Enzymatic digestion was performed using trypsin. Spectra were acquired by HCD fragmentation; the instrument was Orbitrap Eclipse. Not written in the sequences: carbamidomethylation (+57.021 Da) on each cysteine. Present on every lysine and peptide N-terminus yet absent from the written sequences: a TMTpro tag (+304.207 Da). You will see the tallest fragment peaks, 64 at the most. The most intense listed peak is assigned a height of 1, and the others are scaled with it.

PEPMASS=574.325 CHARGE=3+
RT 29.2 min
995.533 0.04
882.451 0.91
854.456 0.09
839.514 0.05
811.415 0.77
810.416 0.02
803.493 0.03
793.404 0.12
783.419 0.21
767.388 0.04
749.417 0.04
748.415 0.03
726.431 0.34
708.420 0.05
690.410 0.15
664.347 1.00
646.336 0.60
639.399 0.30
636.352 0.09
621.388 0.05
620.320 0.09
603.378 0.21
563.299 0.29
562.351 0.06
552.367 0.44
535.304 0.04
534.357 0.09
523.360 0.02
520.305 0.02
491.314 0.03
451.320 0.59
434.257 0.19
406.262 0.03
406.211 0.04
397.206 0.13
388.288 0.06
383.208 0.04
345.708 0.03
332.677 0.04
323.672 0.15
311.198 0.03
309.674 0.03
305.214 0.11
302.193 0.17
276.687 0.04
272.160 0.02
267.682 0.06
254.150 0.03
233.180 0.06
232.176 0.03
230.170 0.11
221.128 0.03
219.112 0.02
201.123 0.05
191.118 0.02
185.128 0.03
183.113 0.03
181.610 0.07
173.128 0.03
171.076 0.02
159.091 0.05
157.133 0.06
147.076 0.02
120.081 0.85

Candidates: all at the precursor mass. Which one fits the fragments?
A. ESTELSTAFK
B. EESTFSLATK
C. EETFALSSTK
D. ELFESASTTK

C fits best. Matches (b and y ions) = 2 for A, 5 for B, 12 for C and 4 for D.

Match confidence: very high, 99%
Fragment assignments:
  664.347 b(3)
  882.451 b(5)
  120.081 imm. F
  811.415 b(4)
  646.336 b(3)-H2O
  451.320 y(1)
  552.367 y(2)
  726.431 y(4)
  639.399 y(3)
  563.299 b(2)
  783.419 a(4)
  434.257 b(1)
  793.404 b(4)-H2O
  305.214 whole tag
  854.456 a(5)
  636.352 a(3)
  534.357 y(2)-H2O
  267.682 y(2)-H2O²⁺
  157.133 internal AL-CO
  839.514 y(5)
  708.420 y(4)-H2O
  201.123 internal LS
  621.388 y(3)-H2O
  995.533 b(6)
  535.304 a(2)
  276.687 y(2)²⁺
  254.150 internal ALS-H2O
  173.128 internal LS-CO
  311.198 y(3)-H2O²⁺
  185.128 internal AL
  183.113 internal LS-H2O
  406.262 a(1)
  191.118 internal FA-CO
  520.305 y(7)-H2O²⁺
  219.112 internal FA
  272.160 internal ALS